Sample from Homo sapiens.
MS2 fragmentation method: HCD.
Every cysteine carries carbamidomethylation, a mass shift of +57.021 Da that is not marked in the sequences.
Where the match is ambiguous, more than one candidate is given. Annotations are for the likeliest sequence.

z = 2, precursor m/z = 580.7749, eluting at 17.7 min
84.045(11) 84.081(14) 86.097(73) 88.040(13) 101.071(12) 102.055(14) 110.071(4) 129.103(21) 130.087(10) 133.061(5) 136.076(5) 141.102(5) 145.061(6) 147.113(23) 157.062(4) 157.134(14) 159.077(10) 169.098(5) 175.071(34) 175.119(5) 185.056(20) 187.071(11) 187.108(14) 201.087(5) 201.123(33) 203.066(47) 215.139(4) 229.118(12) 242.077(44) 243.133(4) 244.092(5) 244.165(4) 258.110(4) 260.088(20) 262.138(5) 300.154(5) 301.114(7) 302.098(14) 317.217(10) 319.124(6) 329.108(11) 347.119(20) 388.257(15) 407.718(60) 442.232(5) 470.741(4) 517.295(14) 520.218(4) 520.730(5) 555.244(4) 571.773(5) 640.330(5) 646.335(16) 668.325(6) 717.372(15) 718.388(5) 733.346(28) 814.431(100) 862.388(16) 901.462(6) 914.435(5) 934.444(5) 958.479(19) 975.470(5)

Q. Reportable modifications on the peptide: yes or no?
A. No, there is none to report.

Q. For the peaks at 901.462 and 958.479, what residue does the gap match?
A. The spacing comes out at 57.017. That corresponds to glycine (G), residue mass 57.021.

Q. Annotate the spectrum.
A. y1 +K (147.113), y3 +GL (317.217), y4 +A (388.257), y5 +E (517.295), y6 +E (646.335), y7 +A (717.372), y8 +P (814.431), y8^2+ (407.718), y9 +S (901.462), y10 +G (958.479), b2 +DS (203.066), b3 +G (260.088), b4 +S (347.119), y1-H2O (129.103), y1-NH3 (130.087), y9-H2O^2+ (442.232), y10-H2O^2+ (470.741), b2-H2O (185.056), b3-H2O (242.077), b4-H2O (329.108), a1 (88.040), a2 (175.071), a4 (319.124), precursor-H2O^2+ (571.773), int. PA-CO (141.102), int. SG (145.061), int. PA (169.098), int. AE (201.087), int. EAG (258.110), int. PAEEAG (555.244), immonium E-H2O (84.045), immonium K-NH3 (84.081), immonium L/I (86.097), immonium E (102.055)

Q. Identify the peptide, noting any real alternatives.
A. DSGSPAEEAGLK (confidence 0.99)